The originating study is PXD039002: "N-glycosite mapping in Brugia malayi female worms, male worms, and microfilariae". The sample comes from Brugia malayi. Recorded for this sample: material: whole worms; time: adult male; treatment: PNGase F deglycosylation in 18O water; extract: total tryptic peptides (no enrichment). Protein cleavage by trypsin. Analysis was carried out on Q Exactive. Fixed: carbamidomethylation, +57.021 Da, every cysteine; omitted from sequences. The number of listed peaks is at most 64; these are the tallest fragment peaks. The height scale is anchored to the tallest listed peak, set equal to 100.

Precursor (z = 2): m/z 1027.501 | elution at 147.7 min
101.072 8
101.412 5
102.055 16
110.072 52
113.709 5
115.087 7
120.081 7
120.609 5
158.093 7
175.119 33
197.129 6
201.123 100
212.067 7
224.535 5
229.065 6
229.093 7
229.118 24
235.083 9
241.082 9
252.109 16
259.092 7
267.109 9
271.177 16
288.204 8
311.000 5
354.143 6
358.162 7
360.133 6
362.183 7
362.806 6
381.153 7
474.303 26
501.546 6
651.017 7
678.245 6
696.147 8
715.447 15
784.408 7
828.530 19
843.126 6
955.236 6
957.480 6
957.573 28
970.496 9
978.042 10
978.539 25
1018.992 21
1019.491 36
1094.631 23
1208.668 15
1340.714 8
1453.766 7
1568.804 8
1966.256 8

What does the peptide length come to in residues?
17 amino acid residues.

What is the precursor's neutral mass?
2052.987 Da = 2 × (m/z − 1.00728).

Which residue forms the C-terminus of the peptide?
Arginine (R)

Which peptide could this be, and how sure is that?
DLEENNMNHELQISVLR, 99%

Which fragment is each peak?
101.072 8 imm. Q
101.412 5 unassigned
102.055 16 imm. E
110.072 52 imm. H
113.709 5 unassigned
115.087 7 unassigned
120.081 7 unassigned
120.609 5 unassigned
158.093 7 y1-NH3
175.119 33 y1
197.129 6 unassigned
201.123 100 a2
212.067 7 unassigned
224.535 5 unassigned
229.065 6 unassigned
229.093 7 int NN
229.118 24 b2
235.083 9 unassigned
241.082 9 int EE-H2O
252.109 16 int NH
259.092 7 int EE
267.109 9 int HE
271.177 16 y2-NH3
288.204 8 y2
311.000 5 unassigned
354.143 6 unassigned
358.162 7 b3
360.133 6 int NNM
362.183 7 unassigned
362.806 6 unassigned
381.153 7 int NHE
474.303 26 y4
501.546 6 unassigned
651.017 7 unassigned
678.245 6 unassigned
696.147 8 unassigned
715.447 15 y6
784.408 7 y13 2+
828.530 19 y7
843.126 6 unassigned
955.236 6 unassigned
957.480 6 unassigned
957.573 28 y8
970.496 9 unassigned
978.042 10 unassigned
978.539 25 unassigned
1018.992 21 prec-NH3 2+
1019.491 36 prec-NH3 2+ iso1
1094.631 23 y9
1208.668 15 y10
1340.714 8 unassigned
1453.766 7 y12
1568.804 8 unassigned
1966.256 8 unassigned

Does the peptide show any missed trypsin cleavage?
Missed sites: 0.

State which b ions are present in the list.
b2 and b3.

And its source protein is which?
BMA-MYO-3 (Bma-myo-3, A0A1P6BIP7), residues 1191 to 1207.

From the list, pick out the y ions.
y1, y2, y4, y6, y7, y8, y9, y10, y12 and y13.